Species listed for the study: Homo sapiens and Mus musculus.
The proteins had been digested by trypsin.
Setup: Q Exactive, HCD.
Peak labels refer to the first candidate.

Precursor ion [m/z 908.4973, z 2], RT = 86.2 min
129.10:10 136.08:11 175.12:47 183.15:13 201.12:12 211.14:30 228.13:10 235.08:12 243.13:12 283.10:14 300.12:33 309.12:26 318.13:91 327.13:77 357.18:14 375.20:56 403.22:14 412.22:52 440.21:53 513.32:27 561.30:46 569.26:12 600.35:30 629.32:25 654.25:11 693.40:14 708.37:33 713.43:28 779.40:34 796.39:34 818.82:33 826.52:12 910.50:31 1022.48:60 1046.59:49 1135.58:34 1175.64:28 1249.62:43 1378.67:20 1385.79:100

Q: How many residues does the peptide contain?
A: Its length is 16 residues.

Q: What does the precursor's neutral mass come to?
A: From (m/z − 1.00728) × 2 we get 1814.980 Da.

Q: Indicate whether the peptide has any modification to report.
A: No modifications to list.

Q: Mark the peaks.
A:
136.08 → immonium Y
175.12 → y1
300.12 → b3-H2O
318.13 → b3
513.32 → y4
600.35 → y5
693.40 → y12^2
713.43 → y6
826.52 → y7
1046.59 → y9
1175.64 → y10
1385.79 → y12

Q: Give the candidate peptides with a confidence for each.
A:
1) TTDIPLEGYLLSPIQR - secure, 99%

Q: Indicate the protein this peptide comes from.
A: Phosphatidylinositol 3,4,5-trisphosphate-dependent Rac exchanger 1 protein (PREX1, Q8TCU6, Homo sapiens), residues 183 to 198 (shared; other genes: 1).

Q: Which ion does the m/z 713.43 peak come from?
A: For m/z 713.43, the assignment is y6: the last 6 residues (LSPIQR), charge 1+.